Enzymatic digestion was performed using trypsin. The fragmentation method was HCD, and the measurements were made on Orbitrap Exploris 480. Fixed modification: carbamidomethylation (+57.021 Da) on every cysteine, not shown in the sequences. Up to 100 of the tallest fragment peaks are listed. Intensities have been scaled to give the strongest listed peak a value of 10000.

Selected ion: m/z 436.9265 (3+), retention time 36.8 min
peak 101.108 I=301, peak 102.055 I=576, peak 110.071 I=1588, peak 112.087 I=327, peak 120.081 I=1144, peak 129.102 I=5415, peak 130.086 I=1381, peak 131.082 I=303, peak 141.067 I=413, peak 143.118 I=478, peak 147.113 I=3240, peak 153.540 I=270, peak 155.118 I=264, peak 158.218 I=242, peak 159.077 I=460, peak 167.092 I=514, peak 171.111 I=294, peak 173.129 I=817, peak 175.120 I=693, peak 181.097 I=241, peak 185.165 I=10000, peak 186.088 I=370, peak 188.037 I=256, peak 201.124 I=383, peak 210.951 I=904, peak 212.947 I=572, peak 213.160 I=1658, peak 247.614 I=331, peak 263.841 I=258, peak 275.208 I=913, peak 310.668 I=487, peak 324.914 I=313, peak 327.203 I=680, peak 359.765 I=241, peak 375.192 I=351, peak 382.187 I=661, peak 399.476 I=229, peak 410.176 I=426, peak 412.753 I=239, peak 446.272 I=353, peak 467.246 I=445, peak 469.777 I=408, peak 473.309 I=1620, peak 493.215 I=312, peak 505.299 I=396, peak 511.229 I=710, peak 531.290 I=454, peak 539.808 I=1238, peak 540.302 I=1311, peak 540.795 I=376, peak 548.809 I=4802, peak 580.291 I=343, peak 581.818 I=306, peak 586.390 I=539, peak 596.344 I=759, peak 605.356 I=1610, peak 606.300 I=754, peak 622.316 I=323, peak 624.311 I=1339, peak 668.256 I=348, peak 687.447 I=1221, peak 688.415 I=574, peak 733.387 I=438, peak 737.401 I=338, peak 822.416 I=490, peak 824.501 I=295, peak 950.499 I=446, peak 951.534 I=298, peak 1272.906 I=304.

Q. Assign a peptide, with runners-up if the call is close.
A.
1) VIGTNHTLPTKK (prob. 99%)

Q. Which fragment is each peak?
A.
mz,ion
101.108,imm(K)
110.071,imm(H)
129.102,y1-H2O
130.086,y1-NH3
131.082,GT-CO internal
141.067,GT-H2O internal
143.118,IG-CO internal
147.113,y1
159.077,GT internal
171.111,IG internal
185.165,a2
213.160,b2
275.208,y2
327.203,PTK internal
410.176,GTNH internal
412.753,y7(2+)
469.777,y8(2+)
473.309,y4
539.808,y10-H2O(2+)
540.302,y10-NH3(2+)
548.809,y10(2+)
586.390,y5
596.344,y11-H2O(2+)
605.356,y11(2+)
687.447,y6
824.501,y7